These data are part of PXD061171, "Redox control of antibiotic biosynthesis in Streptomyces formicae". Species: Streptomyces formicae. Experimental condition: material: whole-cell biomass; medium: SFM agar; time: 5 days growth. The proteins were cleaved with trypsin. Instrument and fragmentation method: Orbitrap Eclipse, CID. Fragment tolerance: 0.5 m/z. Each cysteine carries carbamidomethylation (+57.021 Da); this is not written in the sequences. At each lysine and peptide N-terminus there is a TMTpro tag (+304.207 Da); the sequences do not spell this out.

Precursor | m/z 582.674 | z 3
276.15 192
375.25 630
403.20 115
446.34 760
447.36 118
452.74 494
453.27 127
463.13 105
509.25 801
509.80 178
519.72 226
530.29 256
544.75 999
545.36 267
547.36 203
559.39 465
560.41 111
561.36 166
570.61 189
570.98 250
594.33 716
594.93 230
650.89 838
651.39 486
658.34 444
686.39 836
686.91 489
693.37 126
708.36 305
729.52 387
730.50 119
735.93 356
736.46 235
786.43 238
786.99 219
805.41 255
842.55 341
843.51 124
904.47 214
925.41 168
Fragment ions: 276.15 y2 +TR, 375.25 y3 +V, 446.34 y4 +A, 559.39 y5 +L, 658.34 y6 +V, 729.52 y7 +A, 842.55 y8 +L, 805.41 b5, 904.47 b6 +V, 509.25 b7 2+ +L, 544.75 b8 2+ +A, 594.33 b9 2+ +V, 650.89 b10 2+ +L, 686.39 b11 2+ +A, 735.93 b12 2+ +V, 786.43 b13 2+ +T, 447.36 y4 iso1, 560.41 y5 iso1, 730.50 y7 iso1, 843.51 y8 iso1
Plausible peptides:
1. VDGNDVLAVLAVTR 0.99
Modified residues: only the fixed ones; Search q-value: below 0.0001; Protein: Pyruvate dehydrogenase E1 component alpha subunit (KY5_4133, A0A291QBR9); Organism: Streptomyces formicae; Neutral mass: 1745.000 Da; Order not shown by the fragments: V1-D5